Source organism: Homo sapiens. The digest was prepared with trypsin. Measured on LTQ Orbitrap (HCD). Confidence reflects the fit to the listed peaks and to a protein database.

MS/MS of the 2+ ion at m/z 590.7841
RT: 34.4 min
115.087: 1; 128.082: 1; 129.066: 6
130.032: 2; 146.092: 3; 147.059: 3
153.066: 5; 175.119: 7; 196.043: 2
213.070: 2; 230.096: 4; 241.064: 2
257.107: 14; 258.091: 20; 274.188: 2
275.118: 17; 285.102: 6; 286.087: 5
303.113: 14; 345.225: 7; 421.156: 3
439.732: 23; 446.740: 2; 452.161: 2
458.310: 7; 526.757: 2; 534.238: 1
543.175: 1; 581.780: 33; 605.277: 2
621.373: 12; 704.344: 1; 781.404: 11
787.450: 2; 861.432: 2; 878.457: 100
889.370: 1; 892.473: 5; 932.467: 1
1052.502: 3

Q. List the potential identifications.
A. QC[Propionamide]PC[Carbamidomethyl]YLAVR
Certainty: probable, 90%

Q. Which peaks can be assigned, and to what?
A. 878.457: y_7, 581.780: prec-H2O^2, 439.732: y_7^2, 258.091: int. PC[Carbamidomethyl], 275.118: a_2, 303.113: b_2, 621.373: y_5, 781.404: y_6, 345.225: y_3, 458.310: y_4, 175.119: y_1, 285.102: b_2-H2O, 286.087: b_2-NH3, 230.096: int. PC[Carbamidomethyl]-CO, 1052.502: y_8, 421.156: int. PC[Carbamidomethyl]Y, 274.188: y_2, 861.432: y_7-NH3, 526.757: y_8^2, 605.277: int. PC[Carbamidomethyl]YLA, 534.238: int. PC[Carbamidomethyl]YL, 543.175: b_4-NH3, 704.344: int. PC[Carbamidomethyl]YLAV, 889.370: b_7-H2O

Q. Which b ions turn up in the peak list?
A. b2.